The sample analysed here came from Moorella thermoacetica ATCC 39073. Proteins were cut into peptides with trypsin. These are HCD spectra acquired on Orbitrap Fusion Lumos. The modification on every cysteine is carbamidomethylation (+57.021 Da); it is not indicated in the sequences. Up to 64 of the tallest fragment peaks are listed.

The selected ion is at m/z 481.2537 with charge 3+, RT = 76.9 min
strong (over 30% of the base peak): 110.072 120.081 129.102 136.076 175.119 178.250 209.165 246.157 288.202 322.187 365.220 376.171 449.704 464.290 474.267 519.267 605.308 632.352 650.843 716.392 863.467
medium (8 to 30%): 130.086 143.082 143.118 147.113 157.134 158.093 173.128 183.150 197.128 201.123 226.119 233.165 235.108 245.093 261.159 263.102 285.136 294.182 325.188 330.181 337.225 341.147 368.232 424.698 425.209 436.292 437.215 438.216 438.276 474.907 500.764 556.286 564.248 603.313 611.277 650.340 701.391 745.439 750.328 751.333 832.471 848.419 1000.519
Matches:
1) AAGLEHFLELDAR (near certain, 99%)
Calculated mass: 1440.7361 Da | Bond coverage: 8 of 12 | Peptide ends: one end was not made by the enzyme
Interpreted peaks:
mz,ion
246.157,y2
120.081,imm F
175.119,y1
863.467,y7
474.267,y4
716.392,y6
110.072,imm H
143.082,b2
603.313,y5
500.764,y8 2+
650.340,y11 2+
437.215,internal GLEH
1000.519,y8
556.286,y9-H2O 2+
158.093,y1-NH3